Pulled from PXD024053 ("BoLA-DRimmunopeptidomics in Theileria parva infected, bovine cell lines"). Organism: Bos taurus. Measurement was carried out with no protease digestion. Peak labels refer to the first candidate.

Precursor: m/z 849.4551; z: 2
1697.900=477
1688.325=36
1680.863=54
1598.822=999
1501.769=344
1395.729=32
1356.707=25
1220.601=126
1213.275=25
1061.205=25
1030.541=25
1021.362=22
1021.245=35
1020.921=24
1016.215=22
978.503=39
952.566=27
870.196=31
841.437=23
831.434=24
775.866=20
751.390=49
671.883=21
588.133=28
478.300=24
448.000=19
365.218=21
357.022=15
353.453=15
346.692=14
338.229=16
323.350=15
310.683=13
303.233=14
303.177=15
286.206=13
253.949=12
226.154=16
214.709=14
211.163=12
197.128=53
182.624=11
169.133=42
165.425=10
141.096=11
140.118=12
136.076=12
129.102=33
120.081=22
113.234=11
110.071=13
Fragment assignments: y2 +RQ (303.177), y7 (831.434), y8 +F (978.503), y10 +NQ (1220.601), y13 +PAI (1501.769), y13^2 (751.390), y14 +P (1598.822), b2 +VP (197.128), b4 +PA (365.218), b5 +I (478.300), b13 (1395.729), a2 (169.133), precursor (1697.900), immonium F (120.081)
Matches: {"VPPAINQFTQALDRQ": "99%"}
Formula: C75H120N22O23
Precursor mass error: +3.5 ppm
Bond coverage: 7 of 14
Observed mass: 1696.896 Da